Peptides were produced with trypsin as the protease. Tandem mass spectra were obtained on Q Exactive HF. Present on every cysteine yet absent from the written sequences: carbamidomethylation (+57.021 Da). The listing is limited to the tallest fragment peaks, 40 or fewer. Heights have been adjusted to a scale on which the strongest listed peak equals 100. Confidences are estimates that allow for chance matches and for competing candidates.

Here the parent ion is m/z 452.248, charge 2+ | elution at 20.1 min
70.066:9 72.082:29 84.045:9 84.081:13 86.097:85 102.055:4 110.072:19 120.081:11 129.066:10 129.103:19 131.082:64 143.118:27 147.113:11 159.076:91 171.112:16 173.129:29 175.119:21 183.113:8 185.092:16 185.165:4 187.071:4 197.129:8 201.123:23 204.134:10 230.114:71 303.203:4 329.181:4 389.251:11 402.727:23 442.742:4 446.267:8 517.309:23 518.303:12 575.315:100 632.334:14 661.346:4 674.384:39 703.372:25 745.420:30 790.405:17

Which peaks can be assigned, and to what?
72.082,V immonium
84.045,E-18 immonium
86.097,L/I immonium
102.055,E immonium
131.082,a2
143.118,int(AV-28)
159.076,b2
171.112,int(AV)
175.119,y1
187.071,int(GE)
230.114,b3
329.181,b4
389.251,y3
575.315,y5
674.384,y6
745.420,y7

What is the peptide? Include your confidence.
SAAVGEITR
Assignment confidence: high
Close rivals: -

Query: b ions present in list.
b2, b3 and b4.

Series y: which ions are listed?
y1, y3, y5, y6 and y7.